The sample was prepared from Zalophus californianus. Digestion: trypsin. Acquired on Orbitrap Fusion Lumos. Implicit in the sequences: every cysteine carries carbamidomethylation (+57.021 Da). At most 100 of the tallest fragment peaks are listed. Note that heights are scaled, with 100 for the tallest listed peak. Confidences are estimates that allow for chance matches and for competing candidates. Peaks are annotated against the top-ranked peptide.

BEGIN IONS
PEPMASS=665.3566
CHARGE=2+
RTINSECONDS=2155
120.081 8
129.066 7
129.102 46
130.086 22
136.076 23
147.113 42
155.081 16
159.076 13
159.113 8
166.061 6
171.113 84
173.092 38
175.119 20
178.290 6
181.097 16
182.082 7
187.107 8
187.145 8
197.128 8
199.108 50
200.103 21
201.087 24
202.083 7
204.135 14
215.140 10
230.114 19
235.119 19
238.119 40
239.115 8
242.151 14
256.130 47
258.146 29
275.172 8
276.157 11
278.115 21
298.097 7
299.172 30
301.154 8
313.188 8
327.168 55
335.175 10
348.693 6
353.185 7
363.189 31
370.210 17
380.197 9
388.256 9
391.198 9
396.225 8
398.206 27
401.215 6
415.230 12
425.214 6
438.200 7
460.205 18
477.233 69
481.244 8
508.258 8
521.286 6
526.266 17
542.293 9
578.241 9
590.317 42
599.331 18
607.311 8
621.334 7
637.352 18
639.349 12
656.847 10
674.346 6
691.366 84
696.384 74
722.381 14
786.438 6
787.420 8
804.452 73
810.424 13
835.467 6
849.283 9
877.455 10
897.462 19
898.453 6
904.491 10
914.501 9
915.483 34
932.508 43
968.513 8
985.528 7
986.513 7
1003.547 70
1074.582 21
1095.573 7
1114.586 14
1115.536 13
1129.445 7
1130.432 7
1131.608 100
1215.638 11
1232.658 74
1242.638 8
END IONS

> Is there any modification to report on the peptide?
No, none.

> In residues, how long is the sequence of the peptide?
Peptide length = 13 residues.

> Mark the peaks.
147.113,y1
276.157,y2
363.189,y3
477.233,y4
590.317,y5
691.366,y6
804.452,y7
932.508,y8
1003.547,y9
1074.582,y10
1131.608,y11
1232.658,y12
199.108,b2
256.130,b3
327.168,b4
398.206,b5
526.266,b6
639.349,b7
129.102,y1-H2O
130.086,y1-NH3
258.146,y2-H2O
460.205,y4-NH3
786.438,y7-H2O
787.420,y7-NH3
914.501,y8-H2O
915.483,y8-NH3
985.528,y9-H2O
986.513,y9-NH3
1114.586,y11-NH3
1215.638,y12-NH3
181.097,b2-H2O
238.119,b3-H2O
380.197,b5-H2O
508.258,b6-H2O
621.334,b7-H2O
722.381,b8-H2O
835.467,b9-H2O
171.113,a2
299.172,a4
370.210,a5
656.847,p-NH3 2+
129.066,internal-GA
159.076,internal-TG
187.145,internal-LT-CO
197.128,internal-LT-H2O
200.103,internal-AQ
202.083,internal-NS
215.140,internal-LT
230.114,internal-TGA
242.151,internal-QL
301.154,internal-TGAA
313.188,internal-AQL

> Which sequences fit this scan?
PTGAAQLTINSEK (very high, 99%)

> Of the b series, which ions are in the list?
b2, b3, b4, b5, b6 and b7.

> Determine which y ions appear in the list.
y1, y2, y3, y4, y5, y6, y7, y8, y9, y10, y11 and y12.

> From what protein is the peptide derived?
AP-3 complex subunit beta (AP3B2, A0A6J2B6C3), residues 1097 to 1109.